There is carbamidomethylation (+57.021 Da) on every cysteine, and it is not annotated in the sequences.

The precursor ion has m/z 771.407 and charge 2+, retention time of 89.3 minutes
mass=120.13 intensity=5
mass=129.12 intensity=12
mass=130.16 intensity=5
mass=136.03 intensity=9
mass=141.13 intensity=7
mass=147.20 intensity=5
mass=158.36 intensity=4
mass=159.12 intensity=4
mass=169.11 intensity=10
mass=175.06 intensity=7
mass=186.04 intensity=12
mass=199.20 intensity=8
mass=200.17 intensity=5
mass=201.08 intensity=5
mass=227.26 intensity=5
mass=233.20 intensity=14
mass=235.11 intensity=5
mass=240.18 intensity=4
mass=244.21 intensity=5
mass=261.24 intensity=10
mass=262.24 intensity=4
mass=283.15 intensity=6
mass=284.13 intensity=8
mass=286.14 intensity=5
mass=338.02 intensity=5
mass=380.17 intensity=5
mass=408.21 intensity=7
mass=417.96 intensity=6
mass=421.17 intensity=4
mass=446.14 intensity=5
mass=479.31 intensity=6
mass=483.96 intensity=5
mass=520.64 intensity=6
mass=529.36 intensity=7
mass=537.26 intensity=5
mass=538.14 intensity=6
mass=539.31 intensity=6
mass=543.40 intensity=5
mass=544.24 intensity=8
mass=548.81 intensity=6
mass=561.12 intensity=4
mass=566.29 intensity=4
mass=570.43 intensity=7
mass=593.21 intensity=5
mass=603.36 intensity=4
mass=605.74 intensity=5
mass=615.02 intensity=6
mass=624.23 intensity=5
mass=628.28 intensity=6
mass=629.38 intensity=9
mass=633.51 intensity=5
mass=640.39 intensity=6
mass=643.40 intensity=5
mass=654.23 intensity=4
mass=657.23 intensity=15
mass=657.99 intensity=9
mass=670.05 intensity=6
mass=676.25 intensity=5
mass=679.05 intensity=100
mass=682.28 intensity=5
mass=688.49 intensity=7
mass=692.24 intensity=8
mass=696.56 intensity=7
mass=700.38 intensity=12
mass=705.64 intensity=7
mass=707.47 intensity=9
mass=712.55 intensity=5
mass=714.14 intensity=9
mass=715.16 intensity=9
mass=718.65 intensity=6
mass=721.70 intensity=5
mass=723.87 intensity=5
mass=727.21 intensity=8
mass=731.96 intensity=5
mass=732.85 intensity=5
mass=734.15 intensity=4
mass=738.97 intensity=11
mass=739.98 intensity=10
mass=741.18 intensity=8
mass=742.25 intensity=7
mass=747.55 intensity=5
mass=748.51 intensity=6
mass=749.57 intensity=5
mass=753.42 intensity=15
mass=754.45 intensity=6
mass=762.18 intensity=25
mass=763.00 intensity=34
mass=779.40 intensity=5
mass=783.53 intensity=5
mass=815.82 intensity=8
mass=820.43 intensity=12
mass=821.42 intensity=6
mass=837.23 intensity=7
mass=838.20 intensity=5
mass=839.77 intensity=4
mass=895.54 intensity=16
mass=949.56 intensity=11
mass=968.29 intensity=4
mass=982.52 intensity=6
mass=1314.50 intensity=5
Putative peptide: ANPYFEYLQIRK [0.99]
Elemental formula: C73H108N18O19 | Share of listed intensity explained: 32% | Bonds covered: 8 of 11 | Neutral mass: 1540.799 Da
Explained peaks: 120.13 is F immonium, 129.12 is y1-H2O, 136.03 is Y immonium, 147.20 is y1, 169.11 is b2-NH3, 186.04 is b2, 283.15 is b3, 286.14 is y2-NH3, 446.14 is b4, 544.24 is y4, 593.21 is b5, 640.39 is y5-NH3, 657.23 is y5, 679.05 is y10++, 762.18 is parent-H2O++, 820.43 is y6, 821.42 is y6 isotope, 949.56 is y7

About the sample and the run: The digest was prepared with trypsin. Ions fragmented via HCD. Expect fragment mass errors of up to 0.5 m/z.